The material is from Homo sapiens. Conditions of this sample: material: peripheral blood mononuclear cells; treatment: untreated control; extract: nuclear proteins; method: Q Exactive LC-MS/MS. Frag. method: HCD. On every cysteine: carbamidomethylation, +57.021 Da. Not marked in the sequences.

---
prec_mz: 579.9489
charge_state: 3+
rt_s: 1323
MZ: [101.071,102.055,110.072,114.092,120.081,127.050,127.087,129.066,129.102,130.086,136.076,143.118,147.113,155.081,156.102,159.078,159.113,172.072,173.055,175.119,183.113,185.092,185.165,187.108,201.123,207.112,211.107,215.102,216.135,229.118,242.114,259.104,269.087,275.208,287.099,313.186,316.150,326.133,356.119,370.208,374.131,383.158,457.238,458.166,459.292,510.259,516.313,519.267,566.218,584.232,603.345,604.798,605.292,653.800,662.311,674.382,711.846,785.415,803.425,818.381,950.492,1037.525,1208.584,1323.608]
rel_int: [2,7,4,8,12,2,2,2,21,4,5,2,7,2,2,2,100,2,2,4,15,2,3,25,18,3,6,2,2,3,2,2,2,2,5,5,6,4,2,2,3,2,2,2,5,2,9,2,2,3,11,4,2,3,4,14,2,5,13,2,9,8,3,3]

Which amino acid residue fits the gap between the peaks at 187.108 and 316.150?
Taking the difference yields 129.042, in agreement with glutamate (E), residue mass 129.043.

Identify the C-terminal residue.
K = lysine.

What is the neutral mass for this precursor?
1736.825 Da. Working: subtract the proton mass 1.00728 from the m/z, then multiply by 3.

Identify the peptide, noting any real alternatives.
SVEVDGNSFEASGPSKK (secure, 99%)

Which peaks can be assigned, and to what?
imm. E 102.055; imm. F 120.081; int GP-CO 127.087; y1-H2O 129.102; y1-NH3 130.086; y1 147.113; int GP 155.081; int AS 159.078; a2 159.113; int GN 172.072; int DG 173.055; int PS 185.092; b2 187.108; int VE-CO 201.123; int VE-H2O 211.107; int VD 215.102; int SK 216.135; int VE 229.118; int SGP 242.114; int GNS 259.104; y2 275.208; int DGN 287.099; int PSK 313.186; b3 316.150; int GPSK 370.208; int DGNS 374.131; y4 459.292; y10-H2O^2 510.259; y5 516.313; y10^2 519.267; y6 603.345; y12^2 604.798; y13-NH3^2 653.800; y13^2 662.311; y7 674.382; y14^2 711.846; y8-H2O 785.415; y8 803.425; y9 950.492; y10 1037.525; y12 1208.584; y13 1323.608

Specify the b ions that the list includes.
b2 and b3.